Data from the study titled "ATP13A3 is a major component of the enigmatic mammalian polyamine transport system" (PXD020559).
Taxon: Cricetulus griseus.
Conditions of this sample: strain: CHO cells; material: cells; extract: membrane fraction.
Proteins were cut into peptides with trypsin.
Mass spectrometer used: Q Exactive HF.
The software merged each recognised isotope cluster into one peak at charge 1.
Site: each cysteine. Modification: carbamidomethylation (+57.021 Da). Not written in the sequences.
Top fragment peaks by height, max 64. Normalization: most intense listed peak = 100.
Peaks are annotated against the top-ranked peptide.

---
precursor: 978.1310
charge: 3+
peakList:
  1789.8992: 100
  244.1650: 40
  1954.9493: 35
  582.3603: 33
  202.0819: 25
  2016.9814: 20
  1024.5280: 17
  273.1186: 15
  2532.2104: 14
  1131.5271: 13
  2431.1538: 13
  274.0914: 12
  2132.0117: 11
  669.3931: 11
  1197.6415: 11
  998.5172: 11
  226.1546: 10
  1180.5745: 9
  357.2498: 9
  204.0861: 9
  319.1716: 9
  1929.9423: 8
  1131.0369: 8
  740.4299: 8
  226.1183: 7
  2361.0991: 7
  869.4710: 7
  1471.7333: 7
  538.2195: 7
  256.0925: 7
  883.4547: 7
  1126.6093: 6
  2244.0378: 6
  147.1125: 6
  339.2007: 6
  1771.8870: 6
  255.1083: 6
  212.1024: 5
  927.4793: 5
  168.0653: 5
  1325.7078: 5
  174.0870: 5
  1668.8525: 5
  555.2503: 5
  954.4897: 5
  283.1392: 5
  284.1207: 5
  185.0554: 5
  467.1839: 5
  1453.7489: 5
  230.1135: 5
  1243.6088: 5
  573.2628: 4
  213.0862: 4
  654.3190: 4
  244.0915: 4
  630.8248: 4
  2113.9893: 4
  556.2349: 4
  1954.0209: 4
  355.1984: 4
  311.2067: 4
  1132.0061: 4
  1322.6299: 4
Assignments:
* 147.1125 = y1
* 244.1650 = y2
* 357.2498 = y3
* 582.3603 = y6
* 669.3931 = y7
* 740.4299 = y8
* 869.4710 = y9
* 998.5172 = y10
* 1126.6093 = y11
* 1197.6415 = y12
* 1325.7078 = y13
* 1453.7489 = y14
* 1668.8525 = y16
* 1929.9423 = y19
* 2016.9814 = y20
* 2132.0117 = y21
* 1131.0369 = y22^2
* 1180.5745 = y23^2
* 2431.1538 = y24
* 2532.2104 = y25
* 202.0819 = b2
* 273.1186 = b3
* 573.2628 = b6
* 226.1546 = y2-H2O
* 2113.9893 = y21-H2O
* 2244.0378 = y22-NH3
* 185.0554 = b2-NH3
* 255.1083 = b3-H2O
* 256.0925 = b3-NH3
* 555.2503 = b6-H2O
* 556.2349 = b6-NH3
* 654.3190 = b7-H2O
* 174.0870 = a2
* 212.1024 = int. QT-H2O
* 226.1183 = int. PGA
* 230.1135 = int. QT
* 339.2007 = int. PGAL
Peptide candidates:
1. NSAQTAVEDSSSSSQQQAKEEASPGALPK | almost certain, 99%
Mods: none
Formula: C118H194N36O51
Calculated mass: 2931.3694 Da
Mass error: +0.6 ppm
Matched intensity: 55%
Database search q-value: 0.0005
Order not shown by the fragments: N1-S2, S14-Q15, P24-A26